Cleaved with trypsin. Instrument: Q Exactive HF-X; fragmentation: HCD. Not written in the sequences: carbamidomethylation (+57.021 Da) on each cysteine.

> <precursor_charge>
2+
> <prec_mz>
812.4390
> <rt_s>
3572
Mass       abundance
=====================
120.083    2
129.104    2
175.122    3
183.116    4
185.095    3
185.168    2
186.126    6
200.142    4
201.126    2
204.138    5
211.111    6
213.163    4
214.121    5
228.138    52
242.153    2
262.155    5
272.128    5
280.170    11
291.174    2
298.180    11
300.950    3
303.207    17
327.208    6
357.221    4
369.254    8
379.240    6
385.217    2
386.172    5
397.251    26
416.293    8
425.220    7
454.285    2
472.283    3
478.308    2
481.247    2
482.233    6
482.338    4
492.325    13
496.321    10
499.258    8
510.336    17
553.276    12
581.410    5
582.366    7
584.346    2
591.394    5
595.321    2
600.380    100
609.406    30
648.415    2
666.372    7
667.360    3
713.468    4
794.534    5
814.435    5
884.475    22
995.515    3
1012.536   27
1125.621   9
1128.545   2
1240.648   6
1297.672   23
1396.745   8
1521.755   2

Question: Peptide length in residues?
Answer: 14 amino acid residues.

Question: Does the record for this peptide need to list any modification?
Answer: None.

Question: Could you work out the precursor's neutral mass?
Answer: By the relation M = (m/z − 1.00728) × 2, M is 1622.863 Da.

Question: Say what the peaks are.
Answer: 120.083: F immonium, 175.122: y(1), 200.142: a(2), 211.111: b(2)-NH3, 228.138: b(2), 262.155: y(2), 272.128: int. VGD, 327.208: b(3), 386.172: int. NVGD, 425.220: y(3), 481.247: b(5)-H2O, 482.233: b(5)-NH3, 499.258: b(5), 553.276: y(4), 595.321: b(6)-NH3, 666.372: y(5), 884.475: y(7), 995.515: y(8)-NH3, 1012.536: y(8), 1125.621: y(9), 1240.648: y(10), 1297.672: y(11), 1396.745: y(12)

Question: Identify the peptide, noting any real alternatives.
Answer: {"INVGDIQAFIQYSR": "confident"}

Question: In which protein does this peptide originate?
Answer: ABC transporter ATP-binding protein (BTBSAS_160006, A0A1D2L2S1, Brochothrix thermosphacta), residues 295 to 308.

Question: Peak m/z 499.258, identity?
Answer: The ion b(5) gives the peak at m/z 499.258; it corresponds to the first 5 residues (INVGD), charge 1+.